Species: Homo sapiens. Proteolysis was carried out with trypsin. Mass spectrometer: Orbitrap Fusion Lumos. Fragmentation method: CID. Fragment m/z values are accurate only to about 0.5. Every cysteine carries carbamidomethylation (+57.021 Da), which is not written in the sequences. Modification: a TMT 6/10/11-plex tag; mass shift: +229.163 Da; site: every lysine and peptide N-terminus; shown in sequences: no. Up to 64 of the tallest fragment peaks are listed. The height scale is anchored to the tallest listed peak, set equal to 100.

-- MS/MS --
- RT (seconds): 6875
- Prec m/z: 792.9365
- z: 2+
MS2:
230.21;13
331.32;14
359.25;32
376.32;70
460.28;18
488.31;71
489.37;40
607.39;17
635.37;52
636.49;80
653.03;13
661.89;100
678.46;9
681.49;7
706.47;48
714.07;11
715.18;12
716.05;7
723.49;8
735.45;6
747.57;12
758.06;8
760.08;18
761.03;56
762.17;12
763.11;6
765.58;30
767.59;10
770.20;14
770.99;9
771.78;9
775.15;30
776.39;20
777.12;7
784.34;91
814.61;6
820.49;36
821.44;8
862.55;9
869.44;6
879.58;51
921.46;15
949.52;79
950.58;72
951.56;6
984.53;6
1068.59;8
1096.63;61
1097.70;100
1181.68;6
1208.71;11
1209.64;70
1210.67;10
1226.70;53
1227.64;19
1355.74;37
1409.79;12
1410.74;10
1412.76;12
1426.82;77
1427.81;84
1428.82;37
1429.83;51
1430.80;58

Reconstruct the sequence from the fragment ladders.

The precursor ion (m/z 792.9365, charge 2+) has a neutral mass of 1583.858 Da.

y series, C-terminal end first, starting from the mass of water plus a proton (19.018):
y1 376.32: +357.30 = K(+229.16)
y3 636.49: +260.17 = possibly E + M, or F + L/I, or L/I + M(+15.99), or P + Y (order not shown)
y4 765.58: +129.09 = E
y5 879.58: +114.00 = N
y6 950.58: +71.00 = A
y7 1097.70: +147.12 = F
y8 1226.70: +129.00 = E
What remains between the final y ion and the whole peptide (MH+)? 358.17 = E with the terminal +229.16

b ions read from the N-terminal end; the starting point is a proton (1.007):
b1 359.25: +358.24 = E with the terminal +229.16
b2 488.31: +129.06 = E
b3 635.37: +147.06 = F
b4 706.47: +71.10 = A
b5 820.49: +114.02 = N
b6 949.52: +129.03 = E
b7 1096.63: +147.11 = F
b8 1209.64: +113.01 = L/I
From the final b ion to the full peptide (MH+, water subtracted): 357.22 = K(+229.16)

The matching peptide is EEFANEFLK; 1583.860 Da is its calculated mass. Caveat: nothing in these steps tells L from I.

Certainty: 99%
Peaks accounted for: 376.32 = y1, 636.49 = y3, 765.58 = y4, 879.58 = y5, 950.58 = y6, 1097.70 = y7, 1226.70 = y8, 359.25 = b1, 488.31 = b2, 635.37 = b3, 706.47 = b4, 820.49 = b5, 949.52 = b6, 1096.63 = b7, 1209.64 = b8, 747.57 = y4-18, 862.55 = y5-17, 1208.71 = y8-18, 331.32 = a1, 460.28 = a2, 607.39 = a3, 678.46 = a4, 921.46 = a6, 1068.59 = a7, 1181.68 = a8, 784.34 = p-18^2, 821.44 = b5 isotope, 951.56 = y6 isotope, 1210.67 = b8 isotope, 1227.64 = y8 isotope